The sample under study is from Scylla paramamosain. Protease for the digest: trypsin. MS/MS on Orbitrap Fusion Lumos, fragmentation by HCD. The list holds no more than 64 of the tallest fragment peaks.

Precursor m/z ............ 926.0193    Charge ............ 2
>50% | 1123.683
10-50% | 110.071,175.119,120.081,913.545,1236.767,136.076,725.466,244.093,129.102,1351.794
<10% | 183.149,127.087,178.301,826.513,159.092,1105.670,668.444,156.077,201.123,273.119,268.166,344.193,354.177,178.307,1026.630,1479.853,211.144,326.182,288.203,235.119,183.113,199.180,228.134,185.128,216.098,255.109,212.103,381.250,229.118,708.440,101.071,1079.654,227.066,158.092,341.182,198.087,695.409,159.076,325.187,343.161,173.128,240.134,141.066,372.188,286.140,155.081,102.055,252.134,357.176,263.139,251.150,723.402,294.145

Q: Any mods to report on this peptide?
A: No modification to report.

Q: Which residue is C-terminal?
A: It is arginine (R).

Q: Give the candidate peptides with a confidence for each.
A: GTGGVQDLPISTGPGLIIR
Estimated confidence: near certain, 99%

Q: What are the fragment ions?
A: imm(Q) at 101.071; GP-CO internal at 127.087; b2-H2O+ at 141.066; GP internal at 155.081; y1-NH3+ at 158.092; b2+ at 159.076; IS-CO internal at 173.128; y1+ at 175.119; IS-H2O internal at 183.113; LP-CO internal at 183.149; b3-H2O+ at 198.087; IS internal at 201.123; LP internal at 211.144; GPG internal at 212.103; b3+ at 216.098; VQ internal at 228.134; DL internal at 229.118; QD internal at 244.093; b4-H2O+ at 255.109; PGL internal at 268.166; b4+ at 273.119; y2+ at 288.203; GPGL internal at 325.187; VQD internal at 343.161; a5+ at 344.193; b5-H2O+ at 354.177; QDL internal at 357.176; b5+ at 372.188; PGLI internal at 381.250; y6+ at 668.444; y7-NH3+ at 708.440; y7+ at 725.466; y8+ at 826.513; y9+ at 913.545; y10+ at 1026.630; y11-H2O+ at 1105.670; y11+ at 1123.683; y12+ at 1236.767; y13+ at 1351.794; y14+ at 1479.853

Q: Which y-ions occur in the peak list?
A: y1, y2, y6, y7, y8, y9, y10, y11, y12, y13 and y14.